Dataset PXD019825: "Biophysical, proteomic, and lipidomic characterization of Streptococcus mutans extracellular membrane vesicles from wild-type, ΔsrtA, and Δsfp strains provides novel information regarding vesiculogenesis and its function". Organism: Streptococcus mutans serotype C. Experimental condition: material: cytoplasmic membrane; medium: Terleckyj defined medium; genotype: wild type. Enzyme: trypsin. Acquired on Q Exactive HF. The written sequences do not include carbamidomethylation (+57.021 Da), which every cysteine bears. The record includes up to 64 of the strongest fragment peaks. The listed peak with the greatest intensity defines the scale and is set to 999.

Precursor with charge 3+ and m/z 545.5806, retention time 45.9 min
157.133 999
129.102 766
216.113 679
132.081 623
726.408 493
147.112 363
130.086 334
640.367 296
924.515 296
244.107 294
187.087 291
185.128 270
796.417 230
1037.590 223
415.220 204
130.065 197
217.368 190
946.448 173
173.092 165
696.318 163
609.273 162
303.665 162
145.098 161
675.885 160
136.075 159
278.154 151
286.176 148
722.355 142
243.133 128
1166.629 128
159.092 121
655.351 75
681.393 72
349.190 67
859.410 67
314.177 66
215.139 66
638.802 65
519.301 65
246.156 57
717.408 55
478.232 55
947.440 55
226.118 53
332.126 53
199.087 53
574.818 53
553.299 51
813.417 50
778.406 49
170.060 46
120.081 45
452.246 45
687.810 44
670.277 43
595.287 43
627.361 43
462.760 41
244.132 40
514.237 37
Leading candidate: GWDSDKSHLMEAMK [0.99]
Modifications: none | Molecular formula: C69H107N19O23S2 | Monoisotopic mass: 1633.7229 Da | Error: -1.8 ppm | Share of listed intensity explained: 36% | Bonds covered: 11 of 13 | Organism: Streptococcus mutans | Neutral mass: 1633.720 Da | Order not shown by the fragments: G1-W2, D5-K6
Fragment assignments: {"129.102": "y1-H2O", "130.086": "y1-NH3", "147.112": "y1", "159.092": "immonium W", "216.113": "a2", "244.107": "b2", "278.154": "y2", "332.126": "internal MEA", "349.190": "y3", "478.232": "y4", "595.287": "y10^2", "609.273": "y5", "638.802": "y11^2", "687.810": "y12-NH3^2", "696.318": "y12^2", "722.355": "y6", "859.410": "y7", "946.448": "y8"}